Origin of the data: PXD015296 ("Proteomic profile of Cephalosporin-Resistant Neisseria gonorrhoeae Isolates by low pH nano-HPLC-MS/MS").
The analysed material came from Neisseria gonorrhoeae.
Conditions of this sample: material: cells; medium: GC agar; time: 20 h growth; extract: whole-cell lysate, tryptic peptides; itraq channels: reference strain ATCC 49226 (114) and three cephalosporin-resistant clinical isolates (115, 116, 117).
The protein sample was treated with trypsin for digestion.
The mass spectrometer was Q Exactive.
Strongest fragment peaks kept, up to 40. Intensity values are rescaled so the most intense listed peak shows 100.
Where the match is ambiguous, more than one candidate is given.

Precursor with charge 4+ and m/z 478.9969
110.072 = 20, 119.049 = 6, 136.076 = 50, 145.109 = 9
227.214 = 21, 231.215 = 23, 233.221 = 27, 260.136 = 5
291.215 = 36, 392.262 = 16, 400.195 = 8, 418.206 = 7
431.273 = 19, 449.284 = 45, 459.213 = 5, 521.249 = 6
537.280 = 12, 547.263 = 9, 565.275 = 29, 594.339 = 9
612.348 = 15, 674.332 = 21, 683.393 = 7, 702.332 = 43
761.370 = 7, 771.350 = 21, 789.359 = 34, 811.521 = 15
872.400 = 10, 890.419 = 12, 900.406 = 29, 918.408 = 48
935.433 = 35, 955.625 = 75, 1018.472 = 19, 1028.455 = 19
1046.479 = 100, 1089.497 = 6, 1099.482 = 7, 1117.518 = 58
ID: [iTRAQ4plex]-N[Deamidated]GTFHSEQALAYGTK[iTRAQ4plex]
Assignment confidence: firm
Mods: an iTRAQ 4-plex tag on the N-terminus, deamidation on N1 and an iTRAQ 4-plex tag on K15
Chemical formula: C79[13C]6H129N21[15N]2O27
Mass error: +0.8 ppm
Cleavages seen: 12 of 14
Order taken from the database: G2-T3, A9-L10
Annotation: imm. H at 110.07 | imm. Y at 136.08 | cleaved tag at 145.11 | b1 at 260.14 | y1 at 291.22 | y2 at 392.26 | b3-H2O at 400.20 | b3 at 418.21 | y3-H2O at 431.27 | y3 at 449.28 | a4 at 537.28 | b4-H2O at 547.26 | b4 at 565.28 | y4-H2O at 594.34 | y4 at 612.35 | y5 at 683.39 | b5 at 702.33 | a6 at 761.37 | b6-H2O at 771.35 | b6 at 789.36 | a7 at 890.42 | b7-H2O at 900.41 | b7 at 918.41 | a8 at 1018.47 | b8-H2O at 1028.46 | b8 at 1046.48 | b9-H2O at 1099.48